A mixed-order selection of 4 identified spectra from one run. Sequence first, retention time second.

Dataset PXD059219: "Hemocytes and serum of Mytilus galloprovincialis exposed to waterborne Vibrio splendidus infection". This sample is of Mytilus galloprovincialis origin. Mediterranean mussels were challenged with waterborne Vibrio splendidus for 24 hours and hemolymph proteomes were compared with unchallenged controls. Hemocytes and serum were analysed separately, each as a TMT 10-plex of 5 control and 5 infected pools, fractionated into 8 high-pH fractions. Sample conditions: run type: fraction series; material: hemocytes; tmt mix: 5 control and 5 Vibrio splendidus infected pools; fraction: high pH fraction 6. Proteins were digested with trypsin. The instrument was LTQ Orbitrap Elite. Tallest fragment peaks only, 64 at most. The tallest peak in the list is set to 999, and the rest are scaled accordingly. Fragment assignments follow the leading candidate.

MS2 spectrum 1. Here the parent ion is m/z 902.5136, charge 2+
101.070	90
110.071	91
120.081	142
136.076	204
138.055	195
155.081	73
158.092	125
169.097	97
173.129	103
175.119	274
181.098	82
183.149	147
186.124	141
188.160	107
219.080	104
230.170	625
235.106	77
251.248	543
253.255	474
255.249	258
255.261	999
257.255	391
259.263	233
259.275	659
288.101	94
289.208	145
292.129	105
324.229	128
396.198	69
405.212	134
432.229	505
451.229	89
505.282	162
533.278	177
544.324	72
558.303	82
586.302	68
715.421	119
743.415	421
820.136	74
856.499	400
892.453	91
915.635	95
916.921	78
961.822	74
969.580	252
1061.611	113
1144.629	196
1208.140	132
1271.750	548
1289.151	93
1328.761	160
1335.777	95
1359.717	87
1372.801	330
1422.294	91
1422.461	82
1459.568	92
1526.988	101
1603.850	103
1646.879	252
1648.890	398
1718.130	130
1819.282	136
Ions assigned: imm Q (101.070); imm Y (136.076); y1-NH3 (158.092); y1 (175.119); cleaved tag (230.170); a1 (289.208); int(PIL) (324.229); int(LYQ) (405.212); b2 (432.229); a3 (505.282); b3 (533.278); y4 (544.324); a5 (715.421); b5 (743.415); b6 (856.499); b7 (969.580); y8 (1061.611); y10 (1271.750); y11 (1372.801)
Suggested sequence: (tmt)-SDTPILLYQLQQR
Match probability: 99%
Also possible: none
Recorded at 140.6 min

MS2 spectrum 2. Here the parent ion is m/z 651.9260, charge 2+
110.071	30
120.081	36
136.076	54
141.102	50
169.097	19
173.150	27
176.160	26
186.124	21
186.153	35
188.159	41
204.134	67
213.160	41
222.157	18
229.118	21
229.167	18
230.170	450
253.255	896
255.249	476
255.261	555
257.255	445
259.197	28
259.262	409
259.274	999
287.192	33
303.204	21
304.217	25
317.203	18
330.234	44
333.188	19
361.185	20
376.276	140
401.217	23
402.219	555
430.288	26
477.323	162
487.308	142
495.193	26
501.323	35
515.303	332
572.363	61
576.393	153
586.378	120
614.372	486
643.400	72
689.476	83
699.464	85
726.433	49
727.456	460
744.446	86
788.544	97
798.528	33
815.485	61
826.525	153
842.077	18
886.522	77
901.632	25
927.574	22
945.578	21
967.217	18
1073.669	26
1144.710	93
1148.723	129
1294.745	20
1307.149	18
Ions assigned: cleaved tag (230.170); a1 (259.197); b1 (287.192); y1 (376.276); b2 (402.219); y2 (477.323); a3 (487.308); b3 (515.303); y3 (576.393); a4 (586.378); b4 (614.372); y4 (689.476); a5 (699.464); b5 (727.456); y5 (788.544); a6 (798.528); b6 (826.525); y6 (901.632); b7 (927.574)
Suggested sequence: (tmt)-GDIVLVTK(tmt)
Match probability: 99%
Also possible: none
Recorded at 110.7 min

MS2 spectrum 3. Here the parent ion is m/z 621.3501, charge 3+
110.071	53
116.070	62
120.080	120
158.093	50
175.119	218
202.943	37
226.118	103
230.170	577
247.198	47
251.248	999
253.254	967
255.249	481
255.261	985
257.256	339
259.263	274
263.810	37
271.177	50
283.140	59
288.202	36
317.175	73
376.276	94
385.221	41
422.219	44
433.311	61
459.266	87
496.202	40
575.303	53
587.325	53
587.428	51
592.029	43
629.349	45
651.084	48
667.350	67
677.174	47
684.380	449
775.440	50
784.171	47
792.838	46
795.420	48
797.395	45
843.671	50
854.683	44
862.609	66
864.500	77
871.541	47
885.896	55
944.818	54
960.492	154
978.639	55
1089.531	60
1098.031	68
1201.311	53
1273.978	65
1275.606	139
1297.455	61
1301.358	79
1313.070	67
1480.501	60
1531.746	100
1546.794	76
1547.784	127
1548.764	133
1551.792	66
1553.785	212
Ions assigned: imm F (120.080); y1-NH3 (158.093); y1 (175.119); cleaved tag (230.170); y2-NH3 (271.177); y2 (288.202); y3-NH3 (385.221); y4 (459.266); y5 (587.325); b1 (587.428); b6-H2O^2 (629.349); y6-NH3 (667.350); y6 (684.380); y7-H2O (795.420); y8 (960.492); y9 (1089.531); y10 (1275.606)
Suggested sequence: (tmt)-K(tmt)WEFEPQGNIR
Match probability: 99%
Also possible: none
Recorded at 100.5 min

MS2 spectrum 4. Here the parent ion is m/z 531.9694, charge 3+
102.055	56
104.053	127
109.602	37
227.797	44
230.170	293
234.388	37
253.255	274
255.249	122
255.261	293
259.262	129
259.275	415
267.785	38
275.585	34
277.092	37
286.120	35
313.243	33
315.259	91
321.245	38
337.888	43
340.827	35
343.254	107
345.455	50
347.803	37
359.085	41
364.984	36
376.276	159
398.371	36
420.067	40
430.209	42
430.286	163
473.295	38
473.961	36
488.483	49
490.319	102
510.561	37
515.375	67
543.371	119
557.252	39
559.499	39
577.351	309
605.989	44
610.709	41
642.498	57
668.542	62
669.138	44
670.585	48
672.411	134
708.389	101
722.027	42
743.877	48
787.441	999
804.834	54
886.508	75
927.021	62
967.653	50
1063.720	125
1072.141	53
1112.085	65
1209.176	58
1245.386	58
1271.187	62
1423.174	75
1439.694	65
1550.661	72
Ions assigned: imm E (102.055); imm M (104.053); cleaved tag (230.170); a1 (315.259); b1 (343.254); y1 (376.276); b2 (430.286); y2-NH3 (473.295); y2 (490.319); a3 (515.375); b3 (543.371); y3 (577.351); b4 (672.411); y4 (708.389); b5 (787.441); b6 (886.508)
Suggested sequence: (tmt)-LSIEDVMSNK(tmt)
Match probability: 99%
Also possible: none
Recorded at 138.4 min